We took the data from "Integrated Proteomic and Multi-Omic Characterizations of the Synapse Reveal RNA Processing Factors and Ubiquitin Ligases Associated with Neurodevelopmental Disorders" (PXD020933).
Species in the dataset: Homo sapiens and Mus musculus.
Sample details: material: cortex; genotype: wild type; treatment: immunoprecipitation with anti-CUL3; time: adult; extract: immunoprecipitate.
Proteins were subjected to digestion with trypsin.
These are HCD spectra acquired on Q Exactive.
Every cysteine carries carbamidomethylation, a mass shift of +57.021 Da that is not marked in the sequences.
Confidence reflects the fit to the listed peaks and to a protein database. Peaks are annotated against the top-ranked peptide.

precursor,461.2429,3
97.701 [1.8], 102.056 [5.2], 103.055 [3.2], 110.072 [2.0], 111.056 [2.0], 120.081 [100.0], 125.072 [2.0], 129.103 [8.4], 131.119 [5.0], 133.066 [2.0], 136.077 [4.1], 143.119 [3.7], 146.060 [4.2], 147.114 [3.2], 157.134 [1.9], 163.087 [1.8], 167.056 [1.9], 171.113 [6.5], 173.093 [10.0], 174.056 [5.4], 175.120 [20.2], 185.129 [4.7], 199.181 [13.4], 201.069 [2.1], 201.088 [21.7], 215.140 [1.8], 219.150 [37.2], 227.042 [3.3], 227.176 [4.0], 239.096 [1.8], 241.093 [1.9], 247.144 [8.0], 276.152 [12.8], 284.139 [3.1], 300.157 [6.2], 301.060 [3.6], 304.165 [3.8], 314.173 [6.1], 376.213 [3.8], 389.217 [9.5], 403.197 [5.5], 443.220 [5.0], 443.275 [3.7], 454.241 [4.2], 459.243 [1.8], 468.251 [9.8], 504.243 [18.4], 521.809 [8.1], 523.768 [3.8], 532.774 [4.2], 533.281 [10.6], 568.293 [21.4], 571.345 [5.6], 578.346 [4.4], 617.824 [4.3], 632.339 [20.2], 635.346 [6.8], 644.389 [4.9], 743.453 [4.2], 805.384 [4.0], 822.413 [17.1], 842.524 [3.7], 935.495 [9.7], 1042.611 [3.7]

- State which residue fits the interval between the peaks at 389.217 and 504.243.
  Observed difference: 115.026. Matching residue: aspartate (D). Residue mass: 115.027.

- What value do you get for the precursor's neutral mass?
  (m/z − 1.00728) × 3 = 1380.707 Da.

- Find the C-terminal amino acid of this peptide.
  R = arginine.

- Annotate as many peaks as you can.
  175.120: y1
389.217: y3
504.243: y4
632.339: y5
822.413: y6
935.495: y7
468.251: y7++
532.774: y8++
568.293: y9++
617.824: y10++
247.144: b2
805.384: y6-NH3
403.197: y6-NH3++
459.243: y7-H2O++
523.768: y8-H2O++
219.150: a2
143.119: int(VA-CO)
171.113: int(VA)
173.093: int(AE-CO)
201.088: int(AE)
300.157: int(VAE)
304.165: int(LW(kyn))
314.173: int(AEL)
102.056: imm(E)
120.081: imm(F)

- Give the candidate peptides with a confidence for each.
  FVAELW(kyn)KDVDR
Assignment confidence: 0.90
Could also be: n/a

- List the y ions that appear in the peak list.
  y1, y3, y4, y5, y6, y7, y8, y9 and y10.

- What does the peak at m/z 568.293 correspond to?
  m/z 568.293 is identified as y9++, representing the last 9 residues (AELWKDVDR), charge 2+.

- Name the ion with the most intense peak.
  The m/z 120.081 peak is imm(F), meaning the immonium ion of phenylalanine.